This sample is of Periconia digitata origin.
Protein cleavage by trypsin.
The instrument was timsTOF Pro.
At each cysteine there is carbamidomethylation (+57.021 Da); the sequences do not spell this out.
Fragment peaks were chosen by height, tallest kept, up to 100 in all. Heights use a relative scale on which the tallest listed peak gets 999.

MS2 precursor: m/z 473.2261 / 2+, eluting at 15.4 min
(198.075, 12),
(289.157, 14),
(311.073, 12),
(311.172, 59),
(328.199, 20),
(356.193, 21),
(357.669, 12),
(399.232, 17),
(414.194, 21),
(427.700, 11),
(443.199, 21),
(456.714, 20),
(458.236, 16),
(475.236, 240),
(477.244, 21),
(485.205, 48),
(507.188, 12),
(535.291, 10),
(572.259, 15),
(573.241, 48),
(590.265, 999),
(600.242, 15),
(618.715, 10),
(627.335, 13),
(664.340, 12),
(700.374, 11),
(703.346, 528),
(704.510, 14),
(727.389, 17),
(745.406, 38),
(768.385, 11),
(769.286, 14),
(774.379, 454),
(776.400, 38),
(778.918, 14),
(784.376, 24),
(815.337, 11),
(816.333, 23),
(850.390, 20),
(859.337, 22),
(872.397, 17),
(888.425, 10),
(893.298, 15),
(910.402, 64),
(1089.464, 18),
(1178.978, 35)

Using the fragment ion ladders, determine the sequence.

The uncharged mass of the precursor at m/z 473.2261 (2+) is 944.438 Da.

y ladder, read from the C-terminal end, beginning with water plus a proton (19.018):
y2 289.157: +270.139 = a gap, perhaps N + R
y3 475.236: +186.079 = W
y4 590.265: +115.029 = D
y5 703.346: +113.081 = L/I
y6 774.379: +71.033 = A
y7 888.425: +114.046 = N
Final y -> MH+: 57.02 = G

From these steps alone: GNALDW[270.139]. Each L may be isoleucine.

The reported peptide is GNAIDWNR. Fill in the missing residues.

270.139 = NR (calculated 270.144)
Total: 944.446 Da calculated, 944.438 Da from the precursor.

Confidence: 99%
Fragment matches: 289.157 y2 | 356.193 b4 | 414.194 int(NAID) | 475.236 y3 | 572.259 y4-H2O | 573.241 y4-NH3 | 590.265 y4 | 703.346 y5 | 774.379 y6 | 888.425 y7